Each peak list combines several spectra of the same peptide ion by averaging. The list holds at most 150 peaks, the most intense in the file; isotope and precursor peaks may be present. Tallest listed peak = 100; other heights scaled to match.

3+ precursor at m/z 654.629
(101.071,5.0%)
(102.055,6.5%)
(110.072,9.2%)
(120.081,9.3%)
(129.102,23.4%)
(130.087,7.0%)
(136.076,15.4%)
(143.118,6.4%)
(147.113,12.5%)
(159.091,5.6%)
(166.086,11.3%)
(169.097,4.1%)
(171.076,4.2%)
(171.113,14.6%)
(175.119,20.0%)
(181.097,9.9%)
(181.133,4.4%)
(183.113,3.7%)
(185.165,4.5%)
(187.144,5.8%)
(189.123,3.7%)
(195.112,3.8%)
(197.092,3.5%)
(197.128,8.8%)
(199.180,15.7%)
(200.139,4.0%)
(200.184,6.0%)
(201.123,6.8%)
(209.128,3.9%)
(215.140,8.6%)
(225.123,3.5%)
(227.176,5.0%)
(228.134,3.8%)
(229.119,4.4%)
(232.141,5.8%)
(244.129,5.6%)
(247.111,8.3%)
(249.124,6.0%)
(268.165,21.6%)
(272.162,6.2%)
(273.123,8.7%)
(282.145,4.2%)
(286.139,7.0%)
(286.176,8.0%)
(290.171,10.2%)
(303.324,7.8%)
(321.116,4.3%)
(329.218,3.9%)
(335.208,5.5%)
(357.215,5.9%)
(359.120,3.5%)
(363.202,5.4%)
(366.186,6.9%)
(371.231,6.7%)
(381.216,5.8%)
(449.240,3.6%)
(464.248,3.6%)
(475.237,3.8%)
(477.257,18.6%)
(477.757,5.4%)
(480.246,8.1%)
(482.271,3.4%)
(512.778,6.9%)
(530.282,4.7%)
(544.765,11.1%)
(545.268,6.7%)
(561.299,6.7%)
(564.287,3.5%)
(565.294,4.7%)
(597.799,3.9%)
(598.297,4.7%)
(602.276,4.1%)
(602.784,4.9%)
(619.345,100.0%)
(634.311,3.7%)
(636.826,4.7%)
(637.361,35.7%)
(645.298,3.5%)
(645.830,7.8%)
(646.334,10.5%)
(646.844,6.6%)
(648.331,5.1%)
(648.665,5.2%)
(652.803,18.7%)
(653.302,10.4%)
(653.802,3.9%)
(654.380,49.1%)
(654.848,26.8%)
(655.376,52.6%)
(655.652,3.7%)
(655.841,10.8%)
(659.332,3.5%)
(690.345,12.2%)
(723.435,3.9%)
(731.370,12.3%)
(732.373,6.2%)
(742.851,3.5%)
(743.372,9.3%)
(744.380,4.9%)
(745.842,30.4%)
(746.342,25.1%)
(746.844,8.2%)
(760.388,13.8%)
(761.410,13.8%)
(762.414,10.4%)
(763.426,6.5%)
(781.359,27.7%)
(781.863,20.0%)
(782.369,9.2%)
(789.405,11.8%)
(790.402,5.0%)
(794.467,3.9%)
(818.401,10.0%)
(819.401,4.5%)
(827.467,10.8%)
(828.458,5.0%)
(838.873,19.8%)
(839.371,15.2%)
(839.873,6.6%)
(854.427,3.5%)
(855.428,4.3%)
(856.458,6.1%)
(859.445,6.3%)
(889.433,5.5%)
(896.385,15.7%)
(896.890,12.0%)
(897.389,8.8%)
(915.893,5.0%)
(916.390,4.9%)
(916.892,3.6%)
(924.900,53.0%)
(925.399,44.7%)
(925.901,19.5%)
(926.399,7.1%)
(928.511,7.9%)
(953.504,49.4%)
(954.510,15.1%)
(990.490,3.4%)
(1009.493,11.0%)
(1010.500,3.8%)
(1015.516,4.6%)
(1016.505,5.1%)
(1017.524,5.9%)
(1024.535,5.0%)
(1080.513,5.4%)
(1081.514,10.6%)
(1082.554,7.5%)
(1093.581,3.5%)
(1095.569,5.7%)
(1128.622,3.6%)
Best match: IGDN[+0.9840]AWTDEQRAEWNR - 99%
Molecular formula: C83H120N26O30
Labelled peaks: Q immonium = 101.071 | E immonium = 102.055 | a2 = 143.118 | W immonium = 159.091 | b2 = 171.113 | y1 = 175.119 | b3 = 286.139 | int. GDN[+0.9840]A = 359.120 | y3 = 475.237 | y7++ = 480.246 | y8++ = 544.765 | y8++ isotope = 545.268 | y9++ = 602.276 | y9++ isotope = 602.784 | y10++ = 652.803 | y10++ isotope = 653.302 | y10++ 2nd isotope = 653.802 | y11++ = 745.842 | y11++ isotope = 746.342 | y11++ 2nd isotope = 746.844 | y12++ = 781.359 | y12++ isotope = 781.863 | y12++ 2nd isotope = 782.369 | y13++ = 838.873 | y13++ isotope = 839.371 | y13++ 2nd isotope = 839.873 | y14++ = 896.385 | y14++ isotope = 896.890 | y14++ 2nd isotope = 897.389 | y15-H2O++ = 915.893 | y15-H2O++ isotope = 916.390 | y15-H2O++ 2nd isotope = 916.892 | y15++ = 924.900 | y15++ isotope = 925.399 | y15++ 2nd isotope = 925.901 | y15++ 3rd isotope = 926.399

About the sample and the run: Sample origin: Escherichia coli. Fragmentation | HCD.